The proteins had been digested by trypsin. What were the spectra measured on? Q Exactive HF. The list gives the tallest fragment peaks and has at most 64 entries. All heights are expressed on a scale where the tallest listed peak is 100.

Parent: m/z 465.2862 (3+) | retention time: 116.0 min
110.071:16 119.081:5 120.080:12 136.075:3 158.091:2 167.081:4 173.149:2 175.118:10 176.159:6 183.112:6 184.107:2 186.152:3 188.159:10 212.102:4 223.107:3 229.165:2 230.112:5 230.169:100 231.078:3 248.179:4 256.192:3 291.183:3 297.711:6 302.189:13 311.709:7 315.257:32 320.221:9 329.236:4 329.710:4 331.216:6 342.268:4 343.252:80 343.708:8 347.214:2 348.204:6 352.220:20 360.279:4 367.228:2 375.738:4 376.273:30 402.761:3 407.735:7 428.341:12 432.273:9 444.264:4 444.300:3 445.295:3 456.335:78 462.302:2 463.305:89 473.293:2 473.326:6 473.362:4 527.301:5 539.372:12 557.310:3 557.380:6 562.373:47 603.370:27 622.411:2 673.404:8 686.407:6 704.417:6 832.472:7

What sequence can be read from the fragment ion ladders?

At charge 3+, a precursor m/z of 465.2862 gives a neutral mass of 1392.837 Da.

The y series is read from the C-terminus and starts from water plus a proton (19.018):
y1 376.273: +357.255 = K(+229.16)
y2 463.305: +87.032 = S
y3 562.373: +99.068 = V
Between the last y ion and the whole peptide (MH+): 831.47 = a gap that this step does not resolve

The b series is read from the N-terminus and starts from a proton (1.007):
b1 343.252: +342.245 = L/I with the terminal +229.16
b2 456.335: +113.083 = L/I
b3 603.370: +147.035 = M(+15.99)
b4 704.417: +101.047 = T
b5 832.472: +128.055 = Q
From the final b ion to the whole peptide (MH+ minus water): 543.36 = a gap that this step does not resolve

Calculated mass 1392.842 Da; matched peptide (tmt)-LIM(ox)TQVSK(tmt). Telling L from I takes more than these masses.

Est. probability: 0.99
Annotation: 376.273 y1+; 463.305 y2+; 562.373 y3+; 343.252 b1+; 456.335 b2+; 603.370 b3+; 704.417 b4+; 832.472 b5+; 445.295 y2-H2O+; 673.404 y4-NH3+; 539.372 b3-CH4SO+; 686.407 b4-H2O+; 315.257 a1+; 428.341 a2+; 212.102 TQ-H2O internal; 230.112 TQ internal; 230.169 tag ion